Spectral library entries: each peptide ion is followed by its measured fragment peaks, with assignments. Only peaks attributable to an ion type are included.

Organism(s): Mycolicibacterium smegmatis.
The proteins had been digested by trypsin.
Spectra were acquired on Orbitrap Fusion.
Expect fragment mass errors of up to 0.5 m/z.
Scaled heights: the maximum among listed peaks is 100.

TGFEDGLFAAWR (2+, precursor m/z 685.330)
120.19   100% (Imm-F); 131.11   21% (a2); 175.15   62% (y1); 306.20   21% (b3);
361.19   27% (y2); 432.24   30% (y3); 503.22   41% (y4); 589.16   18% (b6-H2O);
650.33   43% (y5); 702.34   17% (b7-H2O); 763.33   15% (y6); 820.56   48% (y7);
935.49   20% (y8)
Probability: 0.99

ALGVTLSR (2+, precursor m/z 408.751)
157.10   87% (a2 or y1-H2O); 175.16   28% (y1); 185.14   26% (b2); 242.08   15% (b3);
245.22   12% (y2-NH3); 262.15   7% (y2); 375.26   13% (y3); 459.31   11% (y4-NH3);
476.35   38% (y4); 477.21   6% (y4 iso1); 575.45   12% (y5); 576.39   3% (y5 iso1);
632.41   100% (y6); 633.39   19% (y6 iso1)
Probability: 0.99

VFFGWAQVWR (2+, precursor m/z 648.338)
120.24   52% (Imm-F); 157.11   5% (y1-H2O); 159.04   30% (Imm-W); 175.13   31% (y1);
219.21   100% (a2); 247.16   45% (b2); 344.22   6% (y2-NH3); 361.22   19% (y2);
443.29   8% (y3-NH3); 460.26   12% (y3); 571.32   5% (y4-NH3); 588.34   32% (y4);
589.34   4% (y4 iso1); 659.47   60% (y5); 660.52   14% (y5 iso1); 845.51   32% (y6);
846.60   10% (y6 iso1); 902.50   82% (y7); 903.49   22% (y7 iso1); 1049.58   95% (y8);
1050.60   37% (y8 iso1); 1196.74   8% (y9); 1197.62   6% (y9 iso1)
Probability: 0.99